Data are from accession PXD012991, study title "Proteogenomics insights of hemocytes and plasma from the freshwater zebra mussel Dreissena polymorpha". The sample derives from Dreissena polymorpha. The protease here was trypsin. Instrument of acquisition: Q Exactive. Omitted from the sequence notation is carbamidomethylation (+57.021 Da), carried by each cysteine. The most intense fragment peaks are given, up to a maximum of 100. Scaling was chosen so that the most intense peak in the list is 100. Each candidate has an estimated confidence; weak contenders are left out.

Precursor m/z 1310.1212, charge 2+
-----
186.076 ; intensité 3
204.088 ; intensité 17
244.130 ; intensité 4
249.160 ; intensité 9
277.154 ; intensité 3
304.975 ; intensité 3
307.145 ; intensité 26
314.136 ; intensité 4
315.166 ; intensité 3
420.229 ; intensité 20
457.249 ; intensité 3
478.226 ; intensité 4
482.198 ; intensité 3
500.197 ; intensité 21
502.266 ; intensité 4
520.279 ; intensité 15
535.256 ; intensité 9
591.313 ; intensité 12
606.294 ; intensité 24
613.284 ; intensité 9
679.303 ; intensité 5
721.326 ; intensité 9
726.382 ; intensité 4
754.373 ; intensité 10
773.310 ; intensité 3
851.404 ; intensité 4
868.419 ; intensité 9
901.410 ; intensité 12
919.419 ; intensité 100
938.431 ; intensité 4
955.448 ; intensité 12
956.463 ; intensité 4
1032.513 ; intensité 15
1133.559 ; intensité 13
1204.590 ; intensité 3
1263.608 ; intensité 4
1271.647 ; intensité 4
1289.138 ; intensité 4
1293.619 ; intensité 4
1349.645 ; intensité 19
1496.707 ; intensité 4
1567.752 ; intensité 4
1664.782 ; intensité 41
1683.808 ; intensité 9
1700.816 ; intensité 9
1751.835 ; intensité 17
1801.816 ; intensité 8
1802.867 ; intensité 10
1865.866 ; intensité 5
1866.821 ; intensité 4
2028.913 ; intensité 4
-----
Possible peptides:
* YLKDAYNSPAFSETLPTDADLCK	99%
Modified residues: only the fixed ones | Elemental formula: C116H175N27O40S | Precursor mass error: +2.6 ppm | Matched intensity: 84% | Bond coverage: 17 of 22 | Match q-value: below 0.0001 | Neutral mass: 2618.228 Da | Order taken from the database: Y1-L2, K3-D4, S12-E13, P16-T17, C22-K23
Identified fragments:
- 244.130: internal KD
- 249.160: a2
- 277.154: b2
- 307.145: y2
- 314.136: internal PTD
- 315.166: internal KDA
- 420.229: y3
- 500.197: internal PTDAD
- 502.266: b4-H2O
- 520.279: b4
- 535.256: y4
- 591.313: b5
- 606.294: y5
- 613.284: internal PTDADL
- 721.326: y6
- 726.382: a6
- 754.373: b6
- 851.404: b7-NH3
- 868.419: b7
- 901.410: y8-H2O
- 919.419: y8
- 938.431: b8-NH3
- 955.448: b8
- 1032.513: y9
- 1133.559: y10
- 1349.645: y12
- 1496.707: y13
- 1567.752: y14
- 1664.782: y15
- 1683.808: b15-NH3
- 1700.816: b15
- 1751.835: y16
- 1865.866: y17
- 2028.913: y18